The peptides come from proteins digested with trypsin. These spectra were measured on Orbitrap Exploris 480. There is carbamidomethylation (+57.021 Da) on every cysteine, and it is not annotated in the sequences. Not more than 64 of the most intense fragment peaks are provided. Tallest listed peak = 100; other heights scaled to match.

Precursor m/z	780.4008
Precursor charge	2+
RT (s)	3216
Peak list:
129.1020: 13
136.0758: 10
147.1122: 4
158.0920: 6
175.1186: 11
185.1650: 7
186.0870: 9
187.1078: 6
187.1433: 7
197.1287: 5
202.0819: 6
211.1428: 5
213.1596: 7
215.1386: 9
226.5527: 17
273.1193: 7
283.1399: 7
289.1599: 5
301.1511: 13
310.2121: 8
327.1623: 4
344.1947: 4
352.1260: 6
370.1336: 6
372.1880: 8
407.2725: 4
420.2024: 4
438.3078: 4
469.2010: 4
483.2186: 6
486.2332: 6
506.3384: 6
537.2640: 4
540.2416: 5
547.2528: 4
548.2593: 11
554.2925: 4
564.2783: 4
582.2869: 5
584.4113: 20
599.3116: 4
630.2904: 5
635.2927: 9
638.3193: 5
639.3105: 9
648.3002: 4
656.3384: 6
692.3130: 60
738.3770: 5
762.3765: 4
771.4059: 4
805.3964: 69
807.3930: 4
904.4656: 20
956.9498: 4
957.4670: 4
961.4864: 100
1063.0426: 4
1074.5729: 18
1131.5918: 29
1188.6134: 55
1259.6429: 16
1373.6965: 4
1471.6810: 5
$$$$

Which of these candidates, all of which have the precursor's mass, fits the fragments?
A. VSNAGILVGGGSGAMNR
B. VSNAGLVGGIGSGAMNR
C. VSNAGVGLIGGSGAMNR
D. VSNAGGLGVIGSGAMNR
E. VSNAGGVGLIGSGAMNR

Choose D, VSNAGGLGVIGSGAMNR.

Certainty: 0.99
Matched peaks:
175.1186 → y(1)
289.1599 → y(2)
420.2024 → y(3)
548.2593 → y(5)
635.2927 → y(6)
692.3130 → y(7)
805.3964 → y(8)
904.4656 → y(9)
961.4864 → y(10)
1074.5729 → y(11)
1131.5918 → y(12)
1188.6134 → y(13)
1259.6429 → y(14)
1373.6965 → y(15)
187.1078 → b(2)
301.1511 → b(3)
372.1880 → b(4)
486.2332 → b(6)
599.3116 → b(7)
656.3384 → b(8)
158.0920 → y(1)-NH3
283.1399 → b(3)-H2O
469.2010 → b(6)-NH3
582.2869 → b(7)-NH3
638.3193 → b(8)-H2O
639.3105 → b(8)-NH3
738.3770 → b(9)-NH3
344.1947 → a(4)
185.1650 → VI-CO internal
186.0870 → NA internal
202.0819 → SN internal
213.1596 → VI internal
273.1193 → SNA internal